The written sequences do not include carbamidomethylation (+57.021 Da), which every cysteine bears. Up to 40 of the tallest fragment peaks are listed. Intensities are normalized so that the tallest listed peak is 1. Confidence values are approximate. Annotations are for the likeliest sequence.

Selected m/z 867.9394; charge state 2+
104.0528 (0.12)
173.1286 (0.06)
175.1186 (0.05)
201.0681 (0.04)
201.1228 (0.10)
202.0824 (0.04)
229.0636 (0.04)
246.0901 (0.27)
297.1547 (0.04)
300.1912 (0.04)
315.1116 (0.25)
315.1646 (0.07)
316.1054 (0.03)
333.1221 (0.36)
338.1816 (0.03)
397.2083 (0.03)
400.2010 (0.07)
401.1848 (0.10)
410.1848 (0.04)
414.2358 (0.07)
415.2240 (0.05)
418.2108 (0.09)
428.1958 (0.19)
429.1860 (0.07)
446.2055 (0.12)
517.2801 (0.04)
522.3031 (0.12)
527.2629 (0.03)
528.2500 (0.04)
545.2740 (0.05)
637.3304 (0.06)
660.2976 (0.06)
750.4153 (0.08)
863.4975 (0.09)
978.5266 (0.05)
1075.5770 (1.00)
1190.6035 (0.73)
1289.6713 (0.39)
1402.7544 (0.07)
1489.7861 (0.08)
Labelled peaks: {"y1+ +R": 175.1186, "y2+ +Y": 338.1816, "y4+ +AL": 522.3031, "y5+ +D": 637.3304, "y6+ +I": 750.4153, "y7+ +I": 863.4975, "y8+ +D": 978.5266, "y9+ +P": 1075.5770, "y10+ +D": 1190.6035, "y11+ +V": 1289.6713, "y12+ +L": 1402.7544, "y13+ +S": 1489.7861, "b2+ +MN": 246.0901, "b3+ +S": 333.1221, "b4+ +L": 446.2055, "b5+ +V": 545.2740, "b6+ +D": 660.2976, "b2-NH3+": 229.0636, "b3-H2O+": 315.1116, "b4-H2O+": 428.1958, "b5-H2O+": 527.2629, "b5-NH3+": 528.2500, "a4+": 418.2108, "a5+": 517.2801, "int. SL-CO": 173.1286, "int. SL": 201.1228, "int. NS": 202.0824, "int. NSL-H2O": 297.1547, "int. SLV": 300.1912, "int. NSL": 315.1646, "int. NSLV": 414.2358, "immonium M": 104.0528}
Peptide call: MNSLVDPDIIDALYR [0.99]
PTMs: none
Mass error: -0.9 ppm
Intensity explained: 92%
Bond coverage: 12 of 14
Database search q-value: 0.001
Precursor neutral mass: 1733.864 Da
Stretches of unproven order: M1-N2, A12-L13

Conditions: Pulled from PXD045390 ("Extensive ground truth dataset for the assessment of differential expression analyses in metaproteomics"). The protein sample was treated with trypsin for digestion. Acquisition: HCD on Orbitrap Exploris 480.